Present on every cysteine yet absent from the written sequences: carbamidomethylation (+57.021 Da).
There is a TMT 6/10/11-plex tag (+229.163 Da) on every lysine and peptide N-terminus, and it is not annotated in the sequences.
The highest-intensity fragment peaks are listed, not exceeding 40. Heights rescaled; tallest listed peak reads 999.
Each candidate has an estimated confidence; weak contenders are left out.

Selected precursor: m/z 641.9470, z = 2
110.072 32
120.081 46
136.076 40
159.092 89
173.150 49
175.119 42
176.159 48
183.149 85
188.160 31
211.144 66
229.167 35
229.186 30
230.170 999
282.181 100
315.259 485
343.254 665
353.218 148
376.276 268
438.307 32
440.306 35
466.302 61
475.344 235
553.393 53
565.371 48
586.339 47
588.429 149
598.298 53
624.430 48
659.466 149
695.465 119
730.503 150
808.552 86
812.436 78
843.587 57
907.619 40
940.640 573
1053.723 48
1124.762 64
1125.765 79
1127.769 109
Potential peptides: {"LPLAAIVK": "99%"}
Mass error: +0.4 ppm | Matched intensity: 83% | From protein: Metastasis-associated gene family, member 2 (Mta2, B2GV01) | Protein positions: 515-522 | Measured neutral mass: 1281.879 Da
Ion assignments: 183.149 (internal-PL-CO) | 211.144 (internal-PL) | 230.170 (cleaved tag) | 282.181 (internal-PLA) | 315.259 (a_1) | 343.254 (b_1) | 353.218 (internal-PLAA) | 376.276 (y_1) | 440.306 (b_2) | 466.302 (internal-PLAAI) | 475.344 (y_2) | 553.393 (b_3) | 565.371 (internal-PLAAIV) | 588.429 (y_3) | 624.430 (b_4) | 659.466 (y_4) | 695.465 (b_5) | 730.503 (y_5) | 808.552 (b_6) | 843.587 (y_6) | 907.619 (b_7) | 940.640 (y_7)

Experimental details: The material is from Rattus norvegicus. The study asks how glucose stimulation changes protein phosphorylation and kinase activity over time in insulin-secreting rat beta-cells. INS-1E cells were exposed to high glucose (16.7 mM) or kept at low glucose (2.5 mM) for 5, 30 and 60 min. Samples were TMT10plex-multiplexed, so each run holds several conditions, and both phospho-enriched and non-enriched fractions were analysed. Sample details: strain: INS-1E; material: cell lysate; medium: Krebs-Ringer bicarbonate HEPES buffer; multiplexed conditions: high glucose 16.7 mM and low glucose 2.5 mM at 5, 30 and 60 min. Peptides were produced with trypsin as the protease. Instrument of acquisition: LTQ Orbitrap Elite.